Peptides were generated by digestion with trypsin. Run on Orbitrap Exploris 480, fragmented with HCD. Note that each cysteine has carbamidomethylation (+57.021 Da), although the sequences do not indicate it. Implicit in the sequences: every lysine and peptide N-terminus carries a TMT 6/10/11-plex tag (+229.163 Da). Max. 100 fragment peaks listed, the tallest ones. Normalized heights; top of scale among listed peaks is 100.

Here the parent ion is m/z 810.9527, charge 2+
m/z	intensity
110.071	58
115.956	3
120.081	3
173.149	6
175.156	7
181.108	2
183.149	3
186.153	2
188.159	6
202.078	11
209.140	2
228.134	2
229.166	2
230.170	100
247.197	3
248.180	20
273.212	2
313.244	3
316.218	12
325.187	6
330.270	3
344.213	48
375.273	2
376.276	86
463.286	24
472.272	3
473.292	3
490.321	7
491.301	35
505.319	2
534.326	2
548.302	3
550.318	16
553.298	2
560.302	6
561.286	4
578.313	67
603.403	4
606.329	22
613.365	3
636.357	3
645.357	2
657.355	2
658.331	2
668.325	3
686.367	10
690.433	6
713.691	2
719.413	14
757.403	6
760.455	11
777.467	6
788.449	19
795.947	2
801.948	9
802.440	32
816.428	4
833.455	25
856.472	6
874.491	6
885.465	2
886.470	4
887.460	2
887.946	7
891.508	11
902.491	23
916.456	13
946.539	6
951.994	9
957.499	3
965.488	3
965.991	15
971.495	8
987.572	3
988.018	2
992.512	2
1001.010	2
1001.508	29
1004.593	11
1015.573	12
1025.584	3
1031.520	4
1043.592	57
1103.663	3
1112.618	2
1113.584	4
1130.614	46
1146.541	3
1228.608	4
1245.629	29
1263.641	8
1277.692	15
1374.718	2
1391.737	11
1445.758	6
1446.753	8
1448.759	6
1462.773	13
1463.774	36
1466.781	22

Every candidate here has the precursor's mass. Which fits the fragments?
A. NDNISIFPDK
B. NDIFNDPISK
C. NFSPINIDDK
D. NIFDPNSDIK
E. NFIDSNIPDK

C fits best.

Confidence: 99%
Assigned peaks:
m/z 120.08: F immonium
m/z 228.13: int. IN
m/z 230.17: cleaved tag
m/z 316.22: a_1
m/z 325.19: int. PIN
m/z 344.21: b_1
m/z 376.28: y_1
m/z 463.29: a_2
m/z 473.29: y_2-H2O
m/z 491.30: y_2
m/z 550.32: a_3
m/z 553.30: int. PINID
m/z 560.30: b_3-H2O
m/z 561.29: b_3-NH3
m/z 578.31: b_3
m/z 606.33: y_3
m/z 657.36: b_4-H2O
m/z 668.33: int. PINIDD
m/z 719.41: y_4
m/z 760.46: a_5
m/z 788.45: b_5
m/z 801.95: precursor-H2O++
m/z 802.44: precursor-NH3++
m/z 816.43: y_5-NH3
m/z 833.46: y_5
m/z 874.49: a_6
m/z 885.47: b_6-NH3
m/z 902.49: b_6
m/z 946.54: y_6
m/z 1015.57: b_7
m/z 1025.58: y_7-H2O
m/z 1043.59: y_7
m/z 1112.62: y_8-H2O
m/z 1113.58: b_8-NH3
m/z 1228.61: b_9-NH3
m/z 1245.63: b_9
m/z 1277.69: y_9